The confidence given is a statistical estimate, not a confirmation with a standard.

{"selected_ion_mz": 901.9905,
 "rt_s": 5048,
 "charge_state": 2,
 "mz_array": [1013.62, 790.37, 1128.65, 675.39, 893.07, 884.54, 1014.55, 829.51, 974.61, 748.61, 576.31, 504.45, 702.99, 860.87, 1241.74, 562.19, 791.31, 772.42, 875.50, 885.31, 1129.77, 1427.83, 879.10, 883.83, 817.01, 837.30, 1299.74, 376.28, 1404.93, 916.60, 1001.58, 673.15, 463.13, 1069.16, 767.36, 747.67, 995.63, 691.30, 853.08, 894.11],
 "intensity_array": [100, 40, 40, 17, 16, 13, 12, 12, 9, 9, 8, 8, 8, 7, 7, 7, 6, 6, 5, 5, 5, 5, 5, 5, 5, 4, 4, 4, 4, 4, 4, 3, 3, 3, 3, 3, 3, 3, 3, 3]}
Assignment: VAVEYLDPSPEVQK[+229.1629]
Estimated probability: 0.99
PTMs: a TMT 6/10/11-plex tag on K14; Matched intensity: 79%; Bond coverage: 10 of 13; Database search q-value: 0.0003; Source protein: Mitotic checkpoint protein BUB3 (BUB3, O43684); Position in protein: 203-216; Observed mass: 1801.966 Da; Order not shown by the fragments: V1-A2, P10-V12
Fragment matches:
y1 376.28
y2 504.45
b5 562.19
b6 675.39
y10²⁺ 702.99
y11²⁺ 767.36
b7-H2O 772.42
b7 790.37
b7 iso1 791.31
y12²⁺ 817.01
y5 829.51
prec-H2O²⁺ 893.07
y6 916.60
b9 974.61
y7-H2O 995.63
y7 1013.62
y7 iso1 1014.55
y8 1128.65
y8 iso1 1129.77
y9 1241.74
b12 1299.74
y10 1404.93
b13 1427.83

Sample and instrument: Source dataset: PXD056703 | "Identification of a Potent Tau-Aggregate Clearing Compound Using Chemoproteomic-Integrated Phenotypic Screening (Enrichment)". Taxon: Homo sapiens. Conditions of this sample: strain: SH-SY5Y; material: cell lysate; extract: streptavidin enrichment of probe-labelled proteins. Cleavage enzyme: trypsin. Acquired on Orbitrap Fusion Lumos with CID. Fragment tolerance: 0.5 m/z.